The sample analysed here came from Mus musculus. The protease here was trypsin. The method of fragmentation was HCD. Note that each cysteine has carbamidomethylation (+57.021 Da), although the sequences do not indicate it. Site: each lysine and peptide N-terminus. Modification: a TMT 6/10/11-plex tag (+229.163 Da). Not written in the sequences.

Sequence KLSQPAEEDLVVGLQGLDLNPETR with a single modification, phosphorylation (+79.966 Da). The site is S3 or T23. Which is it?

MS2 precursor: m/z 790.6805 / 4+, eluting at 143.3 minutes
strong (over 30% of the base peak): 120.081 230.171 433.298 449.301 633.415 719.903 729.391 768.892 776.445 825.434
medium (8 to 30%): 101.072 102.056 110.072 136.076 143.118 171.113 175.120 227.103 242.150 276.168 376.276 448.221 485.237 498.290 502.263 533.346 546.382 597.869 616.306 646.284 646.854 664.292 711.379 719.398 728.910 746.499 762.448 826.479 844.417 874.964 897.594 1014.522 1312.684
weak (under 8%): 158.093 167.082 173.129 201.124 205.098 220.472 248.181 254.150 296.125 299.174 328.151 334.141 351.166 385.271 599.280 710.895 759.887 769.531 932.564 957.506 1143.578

With the modification at S3, the peptide reads KLS(+79.97)QPAEEDLVVGLQGLDLNPETR. Localization to S3 is in line with y6 at 729.391, b9 2+ at 768.892 and b10 2+ at 825.434; localization to T23 is not.

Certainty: 99%
Interpreted peaks: 101.072: imm(Q), 102.056: imm(E), 143.118: GL-CO internal, 158.093: y1-NH3, 171.113: GL internal, 175.120: y1, 227.103: PE internal, 230.171: tag ion, 242.150: LQ internal, 276.168: y2, 299.174: GLQ internal, 328.151: PET internal, 385.271: b3-H3PO4 2+, 449.301: b4-H3PO4 2+, 485.237: y4-NH3, 498.290: b4 2+, 502.263: y4, 533.346: b6-H3PO4 2+, 597.869: b7-H3PO4 2+, 599.280: y5-NH3, 616.306: y5, 646.854: b7 2+, 711.379: b8 2+, 719.903: b9-H3PO4 2+, 729.391: y6, 759.887: b9-H2O 2+, 768.892: b9 2+, 769.531: b3-H3PO4, 776.445: b10-H3PO4 2+, 825.434: b10 2+, 844.417: y7, 874.964: b11 2+, 897.594: b4-H3PO4, 957.506: y8, 1014.522: y9, 1312.684: y12